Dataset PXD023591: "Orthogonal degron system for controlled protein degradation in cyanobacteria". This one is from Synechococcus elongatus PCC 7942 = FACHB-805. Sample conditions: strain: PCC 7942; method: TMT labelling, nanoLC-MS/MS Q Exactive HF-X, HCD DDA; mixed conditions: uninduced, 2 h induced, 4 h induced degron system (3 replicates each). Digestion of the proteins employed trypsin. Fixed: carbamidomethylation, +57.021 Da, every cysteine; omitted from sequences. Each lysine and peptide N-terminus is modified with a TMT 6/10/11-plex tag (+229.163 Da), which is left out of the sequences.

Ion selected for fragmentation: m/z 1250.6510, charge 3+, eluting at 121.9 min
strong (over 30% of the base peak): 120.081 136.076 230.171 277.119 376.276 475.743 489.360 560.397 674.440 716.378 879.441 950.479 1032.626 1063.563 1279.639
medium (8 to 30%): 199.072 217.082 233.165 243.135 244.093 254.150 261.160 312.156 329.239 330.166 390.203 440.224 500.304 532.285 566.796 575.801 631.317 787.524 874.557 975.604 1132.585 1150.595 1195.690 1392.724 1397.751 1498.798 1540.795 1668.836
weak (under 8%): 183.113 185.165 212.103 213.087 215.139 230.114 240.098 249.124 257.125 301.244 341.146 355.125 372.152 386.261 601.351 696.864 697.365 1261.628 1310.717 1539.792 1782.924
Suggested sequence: VGNTDYALSELFELVDQQTSDYGTSLNALK
Assignment confidence: 99%
PTMs: only the fixed ones | Intensity explained: 83% | Bonds covered: 25 of 29 | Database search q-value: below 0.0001 | Neutral mass: 3748.931 Da | Residues whose order the peaks leave open: L14-Q18
Ions assigned:
mz,ion
376.276,y1
950.479,b7
716.378,b5
230.171,whole tag
489.360,y2
674.440,y4
1063.563,b8
879.441,b6
1279.639,b10
1032.626,y8
560.397,y3
120.081,immonium F
136.076,immonium Y
277.119,int. FE
874.557,y6
1392.724,b11
390.203,int. ELF
244.093,int. DQ
787.524,y5
1195.690,y9
1150.595,b9
217.082,int. TD
1668.836,b13
329.239,b1
330.166,int. LSE
975.604,y7
1397.751,y11
261.160,int. LF
1498.798,y12
233.165,int. LF-CO
243.135,int. EL
312.156,int. LSE-H2O
199.072,int. TD-H2O
1132.585,b9-H2O
500.304,b3
1540.795,b12 iso1
1261.628,b10-H2O
1310.717,y10
1539.792,b12
372.152,int. DQQ
601.351,b4
215.139,int. EL-CO
301.244,a1
257.125,int. QQ
212.103,int. QT-H2O
249.124,int. FE-CO
386.261,b2
230.114,int. QT